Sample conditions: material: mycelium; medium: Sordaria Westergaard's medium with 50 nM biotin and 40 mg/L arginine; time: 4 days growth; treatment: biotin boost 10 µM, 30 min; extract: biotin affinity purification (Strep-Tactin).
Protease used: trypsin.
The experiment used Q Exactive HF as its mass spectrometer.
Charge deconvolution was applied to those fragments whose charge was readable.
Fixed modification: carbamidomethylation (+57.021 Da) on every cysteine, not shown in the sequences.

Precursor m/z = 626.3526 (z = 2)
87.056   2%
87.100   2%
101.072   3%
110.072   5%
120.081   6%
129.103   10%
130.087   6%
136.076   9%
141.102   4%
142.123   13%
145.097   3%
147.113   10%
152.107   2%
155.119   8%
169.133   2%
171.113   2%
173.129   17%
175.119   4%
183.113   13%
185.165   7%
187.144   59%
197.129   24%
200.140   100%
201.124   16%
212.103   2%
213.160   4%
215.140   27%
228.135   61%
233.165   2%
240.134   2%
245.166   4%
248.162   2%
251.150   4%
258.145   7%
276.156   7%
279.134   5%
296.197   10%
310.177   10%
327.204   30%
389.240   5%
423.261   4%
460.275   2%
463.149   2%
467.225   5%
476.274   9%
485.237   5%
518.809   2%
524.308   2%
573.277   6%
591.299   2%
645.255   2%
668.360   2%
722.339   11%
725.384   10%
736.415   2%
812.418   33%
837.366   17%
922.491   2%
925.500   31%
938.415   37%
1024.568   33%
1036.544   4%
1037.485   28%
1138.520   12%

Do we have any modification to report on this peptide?
Negative.

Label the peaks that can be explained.
a1 at 87.056, y1-H2O at 129.103, y1-NH3 at 130.087, immonium Y at 136.076, y1 at 147.113, internal LS-CO at 173.129, internal LS-H2O at 183.113, internal IV-CO at 185.165, internal TL-CO at 187.144, internal TL-H2O at 197.129, a2 at 200.140, internal LS at 201.124, internal IV at 213.160, internal TL at 215.140, b2 at 228.135, internal LSG-H2O at 240.134, internal LSG at 258.145, y2 at 310.177, b3 at 327.204, y3 at 423.261, y4 at 524.308, y6 at 668.360, y7 at 725.384, y8 at 812.418, y9 at 925.500, y10 at 1024.568

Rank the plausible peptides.
NIVLSGGSTLYK
Probability: 99%

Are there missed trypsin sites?
There are none.